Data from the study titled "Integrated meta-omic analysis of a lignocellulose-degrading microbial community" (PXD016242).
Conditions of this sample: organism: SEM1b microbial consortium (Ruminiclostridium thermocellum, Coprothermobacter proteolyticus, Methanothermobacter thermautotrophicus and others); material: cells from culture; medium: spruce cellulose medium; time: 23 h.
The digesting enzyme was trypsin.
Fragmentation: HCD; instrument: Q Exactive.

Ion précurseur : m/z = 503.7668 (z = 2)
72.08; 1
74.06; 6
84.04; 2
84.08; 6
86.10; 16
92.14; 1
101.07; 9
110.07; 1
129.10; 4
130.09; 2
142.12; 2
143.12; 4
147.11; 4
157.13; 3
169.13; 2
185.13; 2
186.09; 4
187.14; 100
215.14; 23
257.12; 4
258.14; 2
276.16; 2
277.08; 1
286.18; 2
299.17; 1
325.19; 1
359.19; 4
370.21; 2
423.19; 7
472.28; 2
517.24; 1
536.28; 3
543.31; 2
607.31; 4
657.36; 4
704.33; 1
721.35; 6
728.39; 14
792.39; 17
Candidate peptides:
1) TLANALM[+15.9949]EK | 0.99
Error: +2.5 ppm
Backbone bonds with an ion: 7 of 8
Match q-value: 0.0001
From protein: Serine hydroxymethyltransferase (glyA, A3DEB1)
Location: 294-302
Residues the ladder does not order: T1-L2
Interpreted peaks: 187.14 is a2; 215.14 is b2; 792.39 is y7; 86.10 is imm L/I; 728.39 is y7-CH4SO; 423.19 is y3; 721.35 is y6; 84.08 is imm K-NH3; 74.06 is a1; 257.12 is int. ANA; 129.10 is y1-H2O; 147.11 is y1; 359.19 is y3-CH4SO; 657.36 is y6-CH4SO; 607.31 is y5; 186.09 is int. AN; 536.28 is y4; 157.13 is int. LA-CO; 543.31 is y5-CH4SO; 276.16 is y2; 286.18 is b3; 130.09 is y1-NH3; 472.28 is y4-CH4SO; 185.13 is int. LA; 370.21 is int. LANA; 84.04 is imm E-H2O; 258.14 is y2-H2O; 299.17 is int. LAN; 277.08 is int. M[+15.9949]E; 704.33 is y6-NH3